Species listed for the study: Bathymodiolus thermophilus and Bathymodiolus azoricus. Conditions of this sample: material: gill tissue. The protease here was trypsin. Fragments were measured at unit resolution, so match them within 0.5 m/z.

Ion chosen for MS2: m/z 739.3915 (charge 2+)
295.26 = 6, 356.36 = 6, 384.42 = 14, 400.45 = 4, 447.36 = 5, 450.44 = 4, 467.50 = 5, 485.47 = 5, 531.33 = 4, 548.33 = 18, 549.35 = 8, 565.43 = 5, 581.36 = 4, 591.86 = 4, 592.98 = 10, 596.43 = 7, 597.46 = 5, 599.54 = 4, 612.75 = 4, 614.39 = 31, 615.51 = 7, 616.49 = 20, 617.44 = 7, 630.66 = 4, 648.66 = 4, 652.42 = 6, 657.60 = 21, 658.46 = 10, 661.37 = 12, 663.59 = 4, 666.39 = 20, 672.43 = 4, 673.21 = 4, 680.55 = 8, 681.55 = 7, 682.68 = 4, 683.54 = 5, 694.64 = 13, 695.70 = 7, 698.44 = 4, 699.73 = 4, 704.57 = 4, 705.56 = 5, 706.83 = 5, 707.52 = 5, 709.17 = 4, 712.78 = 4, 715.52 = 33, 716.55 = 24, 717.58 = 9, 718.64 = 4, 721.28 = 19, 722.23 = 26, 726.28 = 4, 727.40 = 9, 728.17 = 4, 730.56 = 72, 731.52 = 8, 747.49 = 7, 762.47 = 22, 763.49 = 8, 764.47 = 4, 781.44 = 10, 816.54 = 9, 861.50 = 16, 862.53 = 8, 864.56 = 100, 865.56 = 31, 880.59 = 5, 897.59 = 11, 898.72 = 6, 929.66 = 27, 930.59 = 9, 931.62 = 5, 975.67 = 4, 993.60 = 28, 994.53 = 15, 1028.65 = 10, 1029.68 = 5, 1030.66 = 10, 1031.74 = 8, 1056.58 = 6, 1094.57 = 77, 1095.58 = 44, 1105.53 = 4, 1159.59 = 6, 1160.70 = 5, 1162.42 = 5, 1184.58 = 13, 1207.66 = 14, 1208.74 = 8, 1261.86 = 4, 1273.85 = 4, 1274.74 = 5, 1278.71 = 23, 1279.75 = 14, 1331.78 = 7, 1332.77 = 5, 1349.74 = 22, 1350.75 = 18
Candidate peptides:
1. KAAITEPSVMMTAK | 99%
Modifications: none; Elemental formula: C63H112N16O20S2; Calculated mass: 1476.7680 Da; Mass error: +0.3 ppm; Bond coverage: 10 of 13; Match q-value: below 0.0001; Order not fixed by the main ion series: P7-S8, T12-K14
Fragment matches: 450.44 y4, 581.36 y5 +M, 680.55 y6 +V, 864.56 y8 +PS, 993.60 y9 +E, 1094.57 y10 +T, 1207.66 y11 +I, 1278.71 y12 +A, 1349.74 y13 +A, 485.47 b5, 614.39 b6 +E, 897.59 b9 +PSV, 1028.65 b10 +M, 1159.59 b11 +M, 596.43 b6-H2O, 781.44 b8-NH3, 880.59 b9-NH3, 356.36 a4, 384.42 b4 or y7²⁺, 666.39 b13²⁺ or y13-H2O²⁺, 730.56 precursor-H2O²⁺, 615.51 b6 M+1, 865.56 y8 M+1, 898.72 b9 M+1, 994.53 y9 M+1, 1029.68 b10 M+1, 1095.58 y10 M+1, 1160.70 b11 M+1, 1208.74 y11 M+1, 1279.75 y12 M+1, 1350.75 y13 M+1